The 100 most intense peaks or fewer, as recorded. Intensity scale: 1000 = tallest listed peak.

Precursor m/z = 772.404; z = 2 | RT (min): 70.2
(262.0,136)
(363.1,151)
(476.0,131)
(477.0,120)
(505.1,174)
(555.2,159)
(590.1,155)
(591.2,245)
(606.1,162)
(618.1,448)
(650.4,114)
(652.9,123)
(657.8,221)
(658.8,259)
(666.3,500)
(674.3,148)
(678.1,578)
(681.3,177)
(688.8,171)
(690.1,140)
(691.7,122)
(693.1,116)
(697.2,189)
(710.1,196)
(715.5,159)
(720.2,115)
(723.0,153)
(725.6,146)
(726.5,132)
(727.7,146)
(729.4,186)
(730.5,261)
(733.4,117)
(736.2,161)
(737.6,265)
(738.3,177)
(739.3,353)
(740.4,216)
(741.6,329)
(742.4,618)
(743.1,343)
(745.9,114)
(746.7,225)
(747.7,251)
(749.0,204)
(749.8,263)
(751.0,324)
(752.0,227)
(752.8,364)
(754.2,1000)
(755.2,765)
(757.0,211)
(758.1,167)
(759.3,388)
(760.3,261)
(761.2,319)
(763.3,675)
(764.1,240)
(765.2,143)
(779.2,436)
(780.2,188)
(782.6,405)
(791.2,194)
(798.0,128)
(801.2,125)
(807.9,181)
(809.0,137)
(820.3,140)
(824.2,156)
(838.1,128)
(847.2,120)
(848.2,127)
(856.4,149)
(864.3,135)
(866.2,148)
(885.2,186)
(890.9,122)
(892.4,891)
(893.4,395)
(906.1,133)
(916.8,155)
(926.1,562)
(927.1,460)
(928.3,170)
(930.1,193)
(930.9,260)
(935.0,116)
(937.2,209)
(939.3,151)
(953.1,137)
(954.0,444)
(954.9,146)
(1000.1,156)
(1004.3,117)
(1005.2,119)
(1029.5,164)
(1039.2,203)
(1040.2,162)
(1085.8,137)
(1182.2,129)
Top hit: LVYELFTSDLTSR
Probability correct: 99%
Mods: none | Intensity explained: 21% | Bonds covered: 9 of 12 | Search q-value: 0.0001 | Precursor neutral mass: 1542.793 Da | Stretches of unproven order: L1-V2, Y3-E4, S12-R13
What each peak is:
  763.3 prec-H2O++
  678.1 y6
  926.1 y8
  666.3 y11++
  618.1 b5
  779.2 y7
  591.2 y5
  1039.2 y9
  780.2 y7 13C
  505.1 b4
  1040.2 y9 13C
  590.1 a5
  363.1 y3
  866.2 b7
  262.0 y2
  476.0 y4
  848.2 b7-H2O

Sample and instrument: The digest was prepared with trypsin. These are CID spectra. Low-resolution MS/MS; allow 0.5 m/z on fragment masses.